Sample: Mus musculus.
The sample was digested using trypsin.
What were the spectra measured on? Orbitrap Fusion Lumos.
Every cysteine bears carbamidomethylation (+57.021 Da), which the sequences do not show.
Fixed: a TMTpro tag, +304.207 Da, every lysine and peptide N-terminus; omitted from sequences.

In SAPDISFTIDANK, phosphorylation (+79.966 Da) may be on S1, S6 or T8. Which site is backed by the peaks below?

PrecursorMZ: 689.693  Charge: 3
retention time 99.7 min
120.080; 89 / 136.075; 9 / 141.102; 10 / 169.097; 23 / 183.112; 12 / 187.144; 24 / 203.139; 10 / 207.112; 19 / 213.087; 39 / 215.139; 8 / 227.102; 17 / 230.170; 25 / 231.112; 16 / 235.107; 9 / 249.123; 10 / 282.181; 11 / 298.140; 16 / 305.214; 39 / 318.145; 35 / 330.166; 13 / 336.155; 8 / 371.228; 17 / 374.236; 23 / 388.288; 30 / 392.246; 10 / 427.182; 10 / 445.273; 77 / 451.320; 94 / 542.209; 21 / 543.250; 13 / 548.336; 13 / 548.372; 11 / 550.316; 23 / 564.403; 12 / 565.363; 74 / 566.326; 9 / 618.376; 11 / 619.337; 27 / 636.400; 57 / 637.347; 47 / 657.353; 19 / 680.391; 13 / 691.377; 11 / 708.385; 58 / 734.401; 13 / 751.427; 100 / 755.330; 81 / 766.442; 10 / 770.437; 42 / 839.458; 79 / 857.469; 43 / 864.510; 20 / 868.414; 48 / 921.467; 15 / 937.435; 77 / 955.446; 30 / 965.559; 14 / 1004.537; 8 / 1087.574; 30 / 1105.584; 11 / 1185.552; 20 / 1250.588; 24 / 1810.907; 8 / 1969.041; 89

The site is S1, and the peptide is written S(+79.97)APDISFTIDANK. A fit to b2 at 543.250, b4 at 755.330 and b5 at 868.414 is obtained with S1 and not with S6. There is a fit between b4 at 755.330, b5 at 868.414 and b6 at 955.446 and S1, and none between b4 at 755.330, b5 at 868.414 and b6 at 955.446 and T8.

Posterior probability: 0.99
Peaks accounted for: [(120.08, "F immonium"), (141.10, "internal AP-CO"), (169.10, "internal AP"), (187.14, "internal TI-CO"), (207.11, "internal SF-CO"), (213.09, "internal PD"), (215.14, "internal TI"), (231.11, "internal FT-H2O"), (235.11, "internal SF"), (249.12, "internal FT"), (305.21, "intact tag"), (318.15, "internal SFT-H2O"), (330.17, "internal TID"), (336.16, "internal SFT"), (445.27, "b2-H3PO4"), (451.32, "y1"), (543.25, "b2"), (548.34, "y2-NH3"), (565.36, "y2"), (636.40, "y3"), (657.35, "b4-H3PO4"), (734.40, "y4-NH3"), (751.43, "y4"), (755.33, "b4"), (770.44, "b5-H3PO4"), (857.47, "b6-H3PO4"), (864.51, "y5"), (868.41, "b5"), (937.44, "b6-H2O"), (955.45, "b6"), (965.56, "y6"), (1004.54, "b7-H3PO4"), (1105.58, "b8-H3PO4"), (1185.55, "b8-H2O")]